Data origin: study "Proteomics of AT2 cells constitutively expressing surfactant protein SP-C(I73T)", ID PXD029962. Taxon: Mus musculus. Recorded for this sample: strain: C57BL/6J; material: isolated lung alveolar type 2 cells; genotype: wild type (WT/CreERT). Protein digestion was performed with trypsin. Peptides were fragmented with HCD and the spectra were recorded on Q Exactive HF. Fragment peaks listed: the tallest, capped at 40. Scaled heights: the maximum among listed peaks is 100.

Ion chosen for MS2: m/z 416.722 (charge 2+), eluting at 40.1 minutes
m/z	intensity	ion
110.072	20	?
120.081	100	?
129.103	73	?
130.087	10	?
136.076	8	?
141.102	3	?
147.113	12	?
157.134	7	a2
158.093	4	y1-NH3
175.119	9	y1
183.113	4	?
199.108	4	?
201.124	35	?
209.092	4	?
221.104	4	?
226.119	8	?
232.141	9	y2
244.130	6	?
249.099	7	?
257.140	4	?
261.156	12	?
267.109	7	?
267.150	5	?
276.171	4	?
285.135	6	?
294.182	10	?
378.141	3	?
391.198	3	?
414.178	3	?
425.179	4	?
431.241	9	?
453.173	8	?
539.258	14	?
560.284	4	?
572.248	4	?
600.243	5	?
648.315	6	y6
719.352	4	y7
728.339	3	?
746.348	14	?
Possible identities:
- LAGMLDGR (confidence 90%)
Mods: none
Calculated monoisotopic mass: 831.4273 Da
Share of listed intensity explained: 8%
Cleavages seen: 4 of 7
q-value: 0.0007
Protein match: Potassium channel regulatory protein (Kcnrg, Q2TUM3)
Organism: Mus musculus
Precursor neutral mass: 831.429 Da
Order not shown by the fragments: G3-D6
Probable co-eluting peptide: FKDLGEEHFK (3+, m/z 417.21): y1 147.113, b2 276.171, y2 294.182, b3 391.198, y3 431.241, y4 560.284, y6 746.348